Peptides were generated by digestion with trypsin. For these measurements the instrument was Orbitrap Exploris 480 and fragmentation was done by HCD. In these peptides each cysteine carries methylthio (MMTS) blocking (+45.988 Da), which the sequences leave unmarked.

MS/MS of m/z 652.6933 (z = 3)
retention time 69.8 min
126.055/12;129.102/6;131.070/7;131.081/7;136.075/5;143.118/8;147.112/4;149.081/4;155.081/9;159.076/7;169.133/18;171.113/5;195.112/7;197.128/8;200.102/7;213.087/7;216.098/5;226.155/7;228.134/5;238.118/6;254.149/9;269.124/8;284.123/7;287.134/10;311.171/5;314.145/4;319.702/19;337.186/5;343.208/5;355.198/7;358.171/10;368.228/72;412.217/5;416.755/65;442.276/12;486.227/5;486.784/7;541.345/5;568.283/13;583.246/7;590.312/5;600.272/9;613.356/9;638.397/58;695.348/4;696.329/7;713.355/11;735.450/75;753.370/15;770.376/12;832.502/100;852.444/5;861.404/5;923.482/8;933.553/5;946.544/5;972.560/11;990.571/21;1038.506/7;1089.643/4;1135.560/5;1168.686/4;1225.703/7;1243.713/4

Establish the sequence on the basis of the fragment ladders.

Precursor m/z 652.6933 at 3+ works out to 1955.058 Da neutral mass.

Stepping through the y ions from the C-terminus, beginning from water plus a proton (19.018):
y(n) 343.208: +324.190 = a gap, left open
y(n) 442.276: +99.068 = V
y(n) 541.345: +99.069 = V
y(n) 638.397: +97.052 = P
y(n) 735.450: +97.053 = P
y(n) 832.502: +97.052 = P
y(n) 933.553: +101.051 = T
y(n) 990.571: +57.018 = G
y(n) 1089.643: +99.072 = V
y(n) 1243.713: +154.070 = a gap consistent with G + P
Beyond the last y ion, up to the whole peptide (MH+): 712.35 = a gap, left open

b fragments, read from the N-terminus, starting with one proton (1.007):
b2 159.076: +158.069 = a gap consistent with A + S, or G + T
b3 287.134: +128.058 = Q
b4 358.171: +71.037 = A
b5 486.227: +128.056 = Q
b6 600.272: +114.045 = N
b7 713.355: +113.083 = L/I
b8 770.376: +57.021 = G

b 770.376 plus y 1089.643 differs from the neutral mass plus two protons by 97.05 = P

From these steps alone: [158.069 Da]QAQNLGPVGTPPPVV[324.190 Da]. Each L may be isoleucine.

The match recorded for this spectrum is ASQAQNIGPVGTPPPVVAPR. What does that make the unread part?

AS accounts for the 158.069 gap (calc. 158.069).
APR accounts for the 324.190 gap (calc. 324.191).
The peptide's calculated mass is 1955.059 Da.

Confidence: 0.99
What each peak is: 131.08 a2; 143.12 int. IG-CO; 155.08 int. GP; 159.08 b2; 169.13 int. PV-CO; 171.11 int. IG; 195.11 int. PP; 197.13 int. PV; 200.10 int. QA; 216.10 int. SQ; 228.13 int. NI; 254.15 int. GPV; 269.12 b3-H2O; 287.13 b3; 311.17 int. GPVG; 314.15 int. AQN; 319.70 y6^2; 343.21 y3; 355.20 int. PVGT; 358.17 b4; 368.23 y7^2; 416.76 y8^2; 442.28 y4; 486.23 b5; 486.78 y10-H2O^2; 541.35 y5; 583.25 b6-NH3; 600.27 b6; 613.36 y13-H2O^2; 638.40 y6; 695.35 b7-H2O; 696.33 b7-NH3; 713.36 b7; 735.45 y7; 770.38 b8; 832.50 y8; 933.55 y9; 972.56 y10-H2O; 990.57 y10; 1089.64 y11; 1168.69 y12-H2O; 1225.70 y13-H2O; 1243.71 y13